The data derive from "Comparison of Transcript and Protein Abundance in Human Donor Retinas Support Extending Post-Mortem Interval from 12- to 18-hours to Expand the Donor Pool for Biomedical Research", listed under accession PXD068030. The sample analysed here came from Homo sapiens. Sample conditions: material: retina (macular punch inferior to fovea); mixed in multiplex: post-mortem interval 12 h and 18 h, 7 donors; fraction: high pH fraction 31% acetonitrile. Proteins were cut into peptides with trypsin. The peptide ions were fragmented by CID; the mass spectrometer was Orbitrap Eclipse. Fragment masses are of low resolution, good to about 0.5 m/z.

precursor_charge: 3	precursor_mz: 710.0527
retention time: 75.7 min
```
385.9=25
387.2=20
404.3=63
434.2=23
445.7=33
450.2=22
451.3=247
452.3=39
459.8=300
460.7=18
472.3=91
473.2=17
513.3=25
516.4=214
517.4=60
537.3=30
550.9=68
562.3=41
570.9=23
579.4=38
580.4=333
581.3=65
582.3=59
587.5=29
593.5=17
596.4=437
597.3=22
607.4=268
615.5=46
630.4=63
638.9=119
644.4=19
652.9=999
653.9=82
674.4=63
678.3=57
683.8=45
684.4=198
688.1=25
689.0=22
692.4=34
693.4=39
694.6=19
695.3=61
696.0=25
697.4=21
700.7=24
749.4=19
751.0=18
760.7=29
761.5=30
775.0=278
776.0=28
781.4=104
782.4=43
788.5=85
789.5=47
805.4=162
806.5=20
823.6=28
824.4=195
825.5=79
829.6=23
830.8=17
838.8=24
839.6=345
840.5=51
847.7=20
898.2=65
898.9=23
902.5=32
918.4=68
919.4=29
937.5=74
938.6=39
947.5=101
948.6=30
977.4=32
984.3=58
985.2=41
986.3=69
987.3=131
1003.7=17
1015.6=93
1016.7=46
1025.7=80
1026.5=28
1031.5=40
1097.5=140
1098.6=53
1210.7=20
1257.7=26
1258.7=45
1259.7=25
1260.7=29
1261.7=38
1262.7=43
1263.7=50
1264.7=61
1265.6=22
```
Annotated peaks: 451.3: y1 | 580.4: y2 | 824.4: y4 | 937.5: y5 | 1097.5: y6 | 1210.7: y7 | 674.4: y8++ | 434.2: b1 | 781.4: b4 | 918.4: b5 | 459.8: b5++ | 1031.5: b6 | 516.4: b6++ | 596.4: b7++ | 652.9: b8++ | 839.6: b11++ | 562.3: y2-H2O | 693.4: y3-H2O | 452.3: y1 iso1 | 694.6: y3-H2O iso1 | 782.4: b4 iso1 | 825.5: y4 iso1 | 919.4: b5 iso1 | 938.6: y5 iso1 | 1098.6: y6 iso1
Peptide candidates: {"[TMTpro]-EFAEHIC[Carbamidomethyl]LLMEK[TMTpro]": "99%"}
Modified residues: a TMTpro tag on the N-terminus, carbamidomethylation on C7 and a TMTpro tag on K12 | Formula: C83[13C]14H156N18[15N]4O26S2 | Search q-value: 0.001 | Taxon: Homo sapiens